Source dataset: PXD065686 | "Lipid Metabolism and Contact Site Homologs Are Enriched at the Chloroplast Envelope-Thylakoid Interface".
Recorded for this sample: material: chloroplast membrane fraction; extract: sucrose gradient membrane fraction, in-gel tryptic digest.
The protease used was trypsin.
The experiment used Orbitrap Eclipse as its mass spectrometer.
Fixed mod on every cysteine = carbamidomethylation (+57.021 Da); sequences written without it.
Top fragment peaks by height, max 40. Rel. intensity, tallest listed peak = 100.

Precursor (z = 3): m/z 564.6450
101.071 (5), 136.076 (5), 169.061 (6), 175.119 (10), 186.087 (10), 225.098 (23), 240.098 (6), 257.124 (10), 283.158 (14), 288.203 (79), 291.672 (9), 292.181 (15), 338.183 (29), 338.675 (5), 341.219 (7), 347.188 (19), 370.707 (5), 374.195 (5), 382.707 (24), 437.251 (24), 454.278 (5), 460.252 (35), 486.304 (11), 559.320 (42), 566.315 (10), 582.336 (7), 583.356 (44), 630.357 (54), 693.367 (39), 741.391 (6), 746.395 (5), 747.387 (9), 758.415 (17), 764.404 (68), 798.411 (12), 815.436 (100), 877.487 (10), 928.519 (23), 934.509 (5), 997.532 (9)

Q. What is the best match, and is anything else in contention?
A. SHIVQQAIGQAVGDLR, probability 99%

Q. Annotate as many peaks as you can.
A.
ion	m/z
imm Q	101.071
y1	175.119
int. GQ	186.087
b2	225.098
int. QQ	257.124
b5++	283.158
y2	288.203
b3	338.183
b6-NH3++	338.675
int. IVQ	341.219
b6++	347.188
y7-H2O++	370.707
b7-NH3++	374.195
b7++	382.707
b4	437.251
y4	460.252
y5	559.320
y6	630.357
b6	693.367
y7-NH3	741.391
b7-H2O	746.395
y7	758.415
b7	764.404
y8-NH3	798.411
y8	815.436
b8	877.487
y9	928.519
b9	934.509